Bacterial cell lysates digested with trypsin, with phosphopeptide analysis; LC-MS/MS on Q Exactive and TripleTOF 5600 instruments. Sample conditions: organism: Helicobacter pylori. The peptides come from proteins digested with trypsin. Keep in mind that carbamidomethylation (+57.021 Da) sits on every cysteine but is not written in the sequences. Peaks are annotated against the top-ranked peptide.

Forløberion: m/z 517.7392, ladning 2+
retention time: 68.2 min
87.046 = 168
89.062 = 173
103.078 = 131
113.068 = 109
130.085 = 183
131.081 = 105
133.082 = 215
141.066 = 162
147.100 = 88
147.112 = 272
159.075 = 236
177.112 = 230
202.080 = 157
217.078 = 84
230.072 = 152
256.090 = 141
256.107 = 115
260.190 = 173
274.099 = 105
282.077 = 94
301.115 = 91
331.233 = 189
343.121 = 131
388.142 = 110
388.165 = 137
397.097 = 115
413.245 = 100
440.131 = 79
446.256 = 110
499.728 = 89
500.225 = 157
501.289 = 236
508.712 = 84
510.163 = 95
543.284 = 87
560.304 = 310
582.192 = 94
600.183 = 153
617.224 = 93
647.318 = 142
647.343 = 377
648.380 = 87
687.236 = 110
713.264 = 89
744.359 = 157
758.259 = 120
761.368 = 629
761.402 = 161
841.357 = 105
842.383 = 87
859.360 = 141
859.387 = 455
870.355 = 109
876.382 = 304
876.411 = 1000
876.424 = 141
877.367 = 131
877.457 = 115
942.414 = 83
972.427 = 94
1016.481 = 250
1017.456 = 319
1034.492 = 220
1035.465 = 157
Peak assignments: y1 +K = 147.112 | y2 +I = 260.190 | y3 +A = 331.233 | y4 +D = 446.256 | y5 +N = 560.304 | y6 +S = 647.343 | y7 +N = 761.368 | y8 +D = 876.411 | b2 +GT = 159.075 | b3 +D = 274.099 | b4 +N = 388.142 | y1-NH3 = 130.085 | y5-NH3 = 543.284 | y7-NH3 = 744.359 | y8-NH3 = 859.387 | b2-H2O = 141.066 | b3-H2O = 256.090 | b8-NH3 = 758.259 | b9-H2O = 870.355 | a2 = 131.081 | internal-NS = 202.080
Ranked matches: {"GTDNSNDAIK": 0.99}
Mods: none
Monoisotopic mass: 1033.4676 Da
Precursor error: -3.6 ppm
Bonds covered: 8 of 9
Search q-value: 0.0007
Measured neutral mass: 1033.464 Da